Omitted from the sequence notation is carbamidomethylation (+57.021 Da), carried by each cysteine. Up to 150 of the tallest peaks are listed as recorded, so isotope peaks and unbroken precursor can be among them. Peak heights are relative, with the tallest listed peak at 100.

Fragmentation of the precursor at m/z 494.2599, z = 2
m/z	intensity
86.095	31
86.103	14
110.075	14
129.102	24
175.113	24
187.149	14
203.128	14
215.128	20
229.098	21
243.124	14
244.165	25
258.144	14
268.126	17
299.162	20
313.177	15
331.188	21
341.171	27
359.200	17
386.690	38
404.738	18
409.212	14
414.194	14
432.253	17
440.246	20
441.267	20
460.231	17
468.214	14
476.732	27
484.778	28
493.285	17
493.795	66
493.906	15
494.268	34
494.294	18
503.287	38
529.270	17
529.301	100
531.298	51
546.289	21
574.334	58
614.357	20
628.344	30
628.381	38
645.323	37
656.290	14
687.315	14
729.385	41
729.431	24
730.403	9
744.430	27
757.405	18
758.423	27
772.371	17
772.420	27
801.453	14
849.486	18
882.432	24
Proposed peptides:
#1 ADGGLAAGLSR, probability 99%
Modifications: none
Formula: C40H70N14O15
Mass error: -9.4 ppm
Matched intensity: 10%
Cleavages seen: 5 of 10
From protein: Formin-2 (FMN2, Q9NZ56)
Neutral mass: 986.505 Da
Residues the ladder does not order: A1-D2, G4-L5, G8-R11
Peak annotations:
- 432.253: y4
- 503.287: y5
- 744.430: y8
- 801.453: y9
- 414.194: b5
- 86.095: imm L/I

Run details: Taxonomy: Homo sapiens. enzyme=trypsin. Instrument of acquisition: TripleTOF 5600.